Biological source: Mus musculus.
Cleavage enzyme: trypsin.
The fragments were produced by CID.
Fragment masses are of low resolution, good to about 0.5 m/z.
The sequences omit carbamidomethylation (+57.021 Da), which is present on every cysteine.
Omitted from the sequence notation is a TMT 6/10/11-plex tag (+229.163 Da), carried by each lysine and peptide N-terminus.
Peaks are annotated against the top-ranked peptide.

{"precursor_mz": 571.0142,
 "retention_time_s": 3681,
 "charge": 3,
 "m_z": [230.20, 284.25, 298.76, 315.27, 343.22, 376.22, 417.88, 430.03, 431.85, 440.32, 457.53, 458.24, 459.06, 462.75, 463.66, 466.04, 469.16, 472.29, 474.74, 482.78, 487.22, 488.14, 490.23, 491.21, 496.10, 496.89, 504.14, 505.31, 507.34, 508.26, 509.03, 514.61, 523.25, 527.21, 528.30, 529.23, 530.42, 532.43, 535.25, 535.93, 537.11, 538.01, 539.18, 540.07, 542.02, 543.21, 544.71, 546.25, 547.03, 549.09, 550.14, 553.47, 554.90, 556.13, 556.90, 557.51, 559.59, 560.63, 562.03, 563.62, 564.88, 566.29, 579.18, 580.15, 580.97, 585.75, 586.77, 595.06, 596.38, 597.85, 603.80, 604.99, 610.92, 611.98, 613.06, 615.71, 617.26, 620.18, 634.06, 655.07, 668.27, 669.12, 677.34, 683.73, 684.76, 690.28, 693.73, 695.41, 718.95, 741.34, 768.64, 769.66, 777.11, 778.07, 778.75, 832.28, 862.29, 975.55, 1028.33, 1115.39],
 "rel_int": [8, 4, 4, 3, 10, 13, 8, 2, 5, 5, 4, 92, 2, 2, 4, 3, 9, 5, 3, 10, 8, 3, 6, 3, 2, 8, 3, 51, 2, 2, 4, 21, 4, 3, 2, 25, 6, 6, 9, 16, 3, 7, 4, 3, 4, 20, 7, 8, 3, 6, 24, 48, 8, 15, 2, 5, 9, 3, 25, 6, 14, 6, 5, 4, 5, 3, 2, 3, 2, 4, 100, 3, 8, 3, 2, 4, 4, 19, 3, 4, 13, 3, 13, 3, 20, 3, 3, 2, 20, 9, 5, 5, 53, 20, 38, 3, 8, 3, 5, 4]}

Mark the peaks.
y1 +K: 376.22
y2 +E: 505.31
y3 +D: 620.18
y9 2+: 684.76
b1 +L: 343.22
b3 +PR: 596.38
b6 2+ +PWI: 496.89
b7 2+ +V: 546.25
b8 2+ +D: 603.80
b9 2+ +E: 668.27
y2-H2O: 487.22

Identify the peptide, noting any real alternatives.
LPRPWIVDEK 99%

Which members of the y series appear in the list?
y1, y2, y3 and y9.

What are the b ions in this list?
b1, b3, b6, b7, b8 and b9.

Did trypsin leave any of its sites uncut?
No, none.

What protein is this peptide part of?
E3 ubiquitin-protein ligase MIB1 (Mib1, Q80SY4), residues 619 to 628.